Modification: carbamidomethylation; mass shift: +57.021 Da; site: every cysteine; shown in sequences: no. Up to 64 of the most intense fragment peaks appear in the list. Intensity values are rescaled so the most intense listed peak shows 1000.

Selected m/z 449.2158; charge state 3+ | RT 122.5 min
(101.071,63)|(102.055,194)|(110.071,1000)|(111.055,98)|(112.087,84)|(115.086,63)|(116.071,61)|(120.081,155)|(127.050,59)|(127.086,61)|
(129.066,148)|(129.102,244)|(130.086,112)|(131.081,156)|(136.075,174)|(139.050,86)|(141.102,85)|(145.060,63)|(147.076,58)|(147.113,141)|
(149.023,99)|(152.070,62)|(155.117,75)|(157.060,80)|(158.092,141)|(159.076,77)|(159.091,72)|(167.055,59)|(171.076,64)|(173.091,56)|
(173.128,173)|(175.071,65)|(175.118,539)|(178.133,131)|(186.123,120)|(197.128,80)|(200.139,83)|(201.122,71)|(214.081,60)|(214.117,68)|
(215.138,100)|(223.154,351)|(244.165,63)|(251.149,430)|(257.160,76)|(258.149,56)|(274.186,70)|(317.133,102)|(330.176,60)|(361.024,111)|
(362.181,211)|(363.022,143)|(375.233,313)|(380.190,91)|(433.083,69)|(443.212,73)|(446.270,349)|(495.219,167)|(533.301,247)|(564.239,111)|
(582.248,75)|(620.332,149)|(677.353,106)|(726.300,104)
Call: HLEDSSGSSATVR
Reliability: confident
Mods: none
Molecular formula: C53H88N18O23
Cleavages seen: 11 of 12
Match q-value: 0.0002
Order not fixed by the main ion series: H1-L2
Peak labels: [(102.055, "imm. E"), (110.071, "imm. H"), (112.087, "imm. R-NH3"), (127.050, "internal-SG-H2O"), (131.081, "internal-SA-CO"), (145.060, "internal-SG"), (147.076, "internal-SS-CO"), (157.060, "internal-SS-H2O"), (158.092, "y1-NH3"), (159.076, "internal-SA"), (173.091, "internal-AT"), (173.128, "internal-TV-CO"), (175.071, "internal-SS"), (175.118, "y1"), (201.122, "internal-TV"), (223.154, "a2"), (251.149, "b2"), (257.160, "y2-NH3"), (258.149, "y5-H2O^2"), (274.186, "y2"), (330.176, "y7-H2O^2"), (362.181, "b3-H2O"), (375.233, "y3"), (380.190, "b3"), (443.212, "p-H2O^3"), (446.270, "y4"), (495.219, "b4"), (533.301, "y5"), (564.239, "b5-H2O"), (582.248, "b5"), (620.332, "y6"), (677.353, "y7"), (726.300, "b7")]

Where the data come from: Source species: Brugia malayi. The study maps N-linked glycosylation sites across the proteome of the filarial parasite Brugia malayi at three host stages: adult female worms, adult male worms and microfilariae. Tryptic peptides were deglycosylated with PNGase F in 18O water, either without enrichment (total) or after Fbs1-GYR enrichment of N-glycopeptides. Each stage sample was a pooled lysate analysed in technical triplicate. enzyme=trypsin. The spectra were recorded on Q Exactive.